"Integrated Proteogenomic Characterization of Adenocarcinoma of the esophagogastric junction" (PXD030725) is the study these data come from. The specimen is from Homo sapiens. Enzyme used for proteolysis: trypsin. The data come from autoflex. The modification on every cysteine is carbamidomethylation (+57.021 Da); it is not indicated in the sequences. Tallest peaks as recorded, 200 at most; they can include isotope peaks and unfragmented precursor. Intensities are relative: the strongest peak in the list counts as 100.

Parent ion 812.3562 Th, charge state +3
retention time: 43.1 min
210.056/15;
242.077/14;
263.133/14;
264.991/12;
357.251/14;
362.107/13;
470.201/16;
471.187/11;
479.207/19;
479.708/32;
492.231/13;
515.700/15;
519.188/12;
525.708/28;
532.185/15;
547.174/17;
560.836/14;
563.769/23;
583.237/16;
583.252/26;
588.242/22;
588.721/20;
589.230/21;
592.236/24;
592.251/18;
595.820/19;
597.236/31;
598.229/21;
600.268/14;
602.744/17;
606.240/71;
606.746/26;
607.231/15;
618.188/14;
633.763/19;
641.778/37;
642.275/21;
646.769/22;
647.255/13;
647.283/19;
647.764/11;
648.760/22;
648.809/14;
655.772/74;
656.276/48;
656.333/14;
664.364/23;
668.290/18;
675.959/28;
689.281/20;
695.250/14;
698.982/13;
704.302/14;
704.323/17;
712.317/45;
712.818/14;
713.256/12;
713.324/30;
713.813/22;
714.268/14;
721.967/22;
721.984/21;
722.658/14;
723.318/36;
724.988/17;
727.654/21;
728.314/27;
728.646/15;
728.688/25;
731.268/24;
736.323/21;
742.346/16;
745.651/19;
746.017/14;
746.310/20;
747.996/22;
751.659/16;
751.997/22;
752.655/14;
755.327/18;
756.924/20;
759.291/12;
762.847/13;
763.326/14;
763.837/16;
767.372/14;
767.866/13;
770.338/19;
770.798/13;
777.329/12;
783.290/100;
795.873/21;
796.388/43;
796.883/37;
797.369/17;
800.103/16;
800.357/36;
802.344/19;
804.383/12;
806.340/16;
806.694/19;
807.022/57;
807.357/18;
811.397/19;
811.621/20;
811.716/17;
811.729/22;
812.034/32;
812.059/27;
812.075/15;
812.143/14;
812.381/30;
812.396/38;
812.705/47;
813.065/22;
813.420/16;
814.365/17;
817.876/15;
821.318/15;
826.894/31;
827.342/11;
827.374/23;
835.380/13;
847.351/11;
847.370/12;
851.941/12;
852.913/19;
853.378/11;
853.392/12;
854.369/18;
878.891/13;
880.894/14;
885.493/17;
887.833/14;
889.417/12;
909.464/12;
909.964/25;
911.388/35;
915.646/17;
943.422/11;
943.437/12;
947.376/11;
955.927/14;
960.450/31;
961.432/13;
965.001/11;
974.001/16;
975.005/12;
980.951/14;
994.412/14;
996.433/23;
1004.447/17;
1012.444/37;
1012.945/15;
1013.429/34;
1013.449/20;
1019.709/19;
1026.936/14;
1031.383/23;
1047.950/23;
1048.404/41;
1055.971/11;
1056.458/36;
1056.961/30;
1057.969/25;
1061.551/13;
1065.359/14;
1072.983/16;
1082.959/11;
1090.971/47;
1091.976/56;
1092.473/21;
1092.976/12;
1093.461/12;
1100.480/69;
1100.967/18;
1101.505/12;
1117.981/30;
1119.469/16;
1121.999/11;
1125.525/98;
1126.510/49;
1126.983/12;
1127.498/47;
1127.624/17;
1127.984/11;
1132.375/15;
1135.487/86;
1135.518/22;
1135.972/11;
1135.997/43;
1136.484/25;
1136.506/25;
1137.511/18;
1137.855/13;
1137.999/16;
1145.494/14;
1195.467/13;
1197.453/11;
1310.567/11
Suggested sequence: QYTVHGDCSYVLTKPCDSSAF
Estimated probability: 0.90
PTMs: only the fixed ones | Molecular formula: C105H155N27O36S2 | Theoretical neutral mass: 2434.0569 Da | Mass error: -4.2 ppm | Share of listed intensity explained: 29% | Bond coverage: 9 of 20 | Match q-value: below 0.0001 | Observed mass: 2434.047 Da | Termini: one end was not made by the enzyme | Residues whose order the peaks leave open: Q1-D7, C8-S9, P15-S18, S19-A20
Fragment assignments: {"783.290": "y7", "1125.525": "y10", "1135.487": "b20(2+)", "655.772": "b11(2+)", "606.240": "b10(2+)", "1126.510": "b20-18(2+)", "656.276": "b11(2+)+i", "1090.971": "b19-18(2+)", "712.317": "b12(2+)", "1135.997": "b20(2+)+i", "1048.404": "b9", "1012.444": "y9", "1056.458": "b18(2+)", "911.388": "y8", "1013.429": "y18-17(2+)", "597.236": "b10-18(2+)", "826.894": "b14(2+)", "1056.961": "b18(2+)+i", "606.746": "b10(2+)+i", "1136.506": "b20(2+)+2i", "1031.383": "b9-17", "1047.950": "b18-17(2+)", "646.769": "b11-18(2+)", "1013.449": "y9+i", "806.694": "prec-17(3+)", "1004.447": "b17-17(2+)", "806.340": "prec-18(3+)", "515.700": "b9-18(2+)", "817.876": "y14(2+)", "994.412": "y9-18", "712.818": "b12(2+)+i", "1145.494": "y20-17(2+)", "762.847": "b13(2+)", "647.255": "b11-17(2+)", "1126.983": "b20-17(2+)", "1310.567": "b11"}